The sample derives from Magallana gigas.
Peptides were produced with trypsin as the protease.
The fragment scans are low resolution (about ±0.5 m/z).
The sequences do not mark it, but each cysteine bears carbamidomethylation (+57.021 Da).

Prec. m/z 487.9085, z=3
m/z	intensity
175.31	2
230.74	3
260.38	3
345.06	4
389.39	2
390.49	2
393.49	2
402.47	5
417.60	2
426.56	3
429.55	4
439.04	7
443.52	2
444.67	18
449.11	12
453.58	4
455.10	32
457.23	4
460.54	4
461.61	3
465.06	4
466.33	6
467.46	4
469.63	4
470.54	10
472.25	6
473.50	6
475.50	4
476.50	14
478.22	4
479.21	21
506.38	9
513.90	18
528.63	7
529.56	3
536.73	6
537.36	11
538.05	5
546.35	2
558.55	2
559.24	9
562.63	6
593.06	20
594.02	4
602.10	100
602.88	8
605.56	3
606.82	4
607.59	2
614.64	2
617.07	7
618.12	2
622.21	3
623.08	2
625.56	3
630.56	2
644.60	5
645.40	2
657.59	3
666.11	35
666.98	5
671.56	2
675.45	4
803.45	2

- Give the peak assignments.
  537.36 -> y(8) 2+; 602.10 -> y(9) 2+; 666.11 -> y(10) 2+; 593.06 -> y(9)-H2O 2+; 444.67 -> b(7) 2+ or y(10) 3+

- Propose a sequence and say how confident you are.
  MKEQQELDRER, probability 99%